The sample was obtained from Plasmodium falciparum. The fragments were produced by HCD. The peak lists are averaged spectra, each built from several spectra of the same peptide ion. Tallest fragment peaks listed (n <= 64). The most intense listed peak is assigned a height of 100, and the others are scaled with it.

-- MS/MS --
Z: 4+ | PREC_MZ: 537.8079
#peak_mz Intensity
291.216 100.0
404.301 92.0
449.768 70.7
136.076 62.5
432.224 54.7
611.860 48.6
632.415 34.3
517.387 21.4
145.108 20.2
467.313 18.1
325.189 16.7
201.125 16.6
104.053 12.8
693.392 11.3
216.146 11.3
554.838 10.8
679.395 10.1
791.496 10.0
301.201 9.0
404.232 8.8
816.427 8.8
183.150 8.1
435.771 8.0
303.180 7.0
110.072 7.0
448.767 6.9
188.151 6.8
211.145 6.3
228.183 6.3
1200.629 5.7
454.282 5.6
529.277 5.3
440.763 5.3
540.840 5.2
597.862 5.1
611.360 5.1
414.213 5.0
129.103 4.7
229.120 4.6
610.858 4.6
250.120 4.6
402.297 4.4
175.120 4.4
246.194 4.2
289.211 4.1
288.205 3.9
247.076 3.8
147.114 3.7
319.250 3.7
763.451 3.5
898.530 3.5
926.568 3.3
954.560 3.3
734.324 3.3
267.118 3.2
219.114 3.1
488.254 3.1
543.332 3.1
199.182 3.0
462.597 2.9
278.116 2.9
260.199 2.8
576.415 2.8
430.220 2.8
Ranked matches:
  (+144.10)-ASEPPK(+144.10)PLNYMDILK(+144.10)	99%
PTMs: an iTRAQ 4-plex tag on the N-terminus, an iTRAQ 4-plex tag on K6 and an iTRAQ 4-plex tag on K15 | Elemental formula: C90[13C]9H162N21[15N]3O26S | Monoisotopic mass: 2147.2026 Da
Identified fragments:
mz,ion
104.053,imm(M)
136.076,imm(Y)
145.108,intact tag
183.150,PL-CO internal
188.151,a1
201.125,DI-CO internal
211.145,PL internal
216.146,b1
229.120,DI internal
247.076,MD internal
250.120,NY-CO internal
278.116,NY internal
291.216,y1
303.180,b2
325.189,PLN internal
404.232,a3
404.301,y2
414.213,b3-H2O
432.224,b3
440.763,b6-H2O 2+
449.768,b6 2+
467.313,PPK(+144.10) internal
488.254,PLNY internal
517.387,y3
529.277,b4
554.838,b8 2+
611.860,b9 2+
632.415,y4
693.392,b10 2+
734.324,PLNYMD internal
763.451,y5
791.496,PPK(+144.10)PLN internal
816.427,b12 2+
898.530,b6